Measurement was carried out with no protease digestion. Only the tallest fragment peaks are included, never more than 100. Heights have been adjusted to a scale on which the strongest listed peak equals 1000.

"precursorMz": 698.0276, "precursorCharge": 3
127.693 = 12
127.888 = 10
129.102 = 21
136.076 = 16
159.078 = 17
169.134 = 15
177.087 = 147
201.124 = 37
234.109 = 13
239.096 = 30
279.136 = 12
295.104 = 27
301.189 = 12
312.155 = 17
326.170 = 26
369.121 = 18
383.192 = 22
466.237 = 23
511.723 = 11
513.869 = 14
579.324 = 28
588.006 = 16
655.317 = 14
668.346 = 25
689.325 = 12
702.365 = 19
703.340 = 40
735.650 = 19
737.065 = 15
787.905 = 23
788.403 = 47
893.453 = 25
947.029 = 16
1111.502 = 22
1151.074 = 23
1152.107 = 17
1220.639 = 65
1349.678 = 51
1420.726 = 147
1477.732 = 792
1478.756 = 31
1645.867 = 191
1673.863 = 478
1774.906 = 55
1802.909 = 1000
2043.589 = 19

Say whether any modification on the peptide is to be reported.
The answer is no.

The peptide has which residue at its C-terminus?
Alanine, i.e. A.

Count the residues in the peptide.
Residues: 20.

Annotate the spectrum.
m/z 177.087: y2
m/z 466.237: b5
m/z 579.324: b6
m/z 1220.639: b11
m/z 1349.678: b12
m/z 1420.726: b13
m/z 1477.732: b14
m/z 787.905: b15^2
m/z 1673.863: b16
m/z 1802.909: b17
m/z 159.078: y2-H2O
m/z 893.453: b17-NH3^2
m/z 1645.867: a16
m/z 1774.906: a17
m/z 201.124: internal-IS
m/z 326.170: internal-PVE
m/z 383.192: internal-GPVE

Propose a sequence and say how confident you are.
TAGVHIIREQDEAGPVEISA, probability 99%

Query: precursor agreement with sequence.
m/z (calc) = 698.0272; error = +0.6 ppm.

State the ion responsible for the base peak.
Identity of m/z 1802.909: b17 - the first 17 residues (TAGVHIIREQDEAGPVE), charge 1+.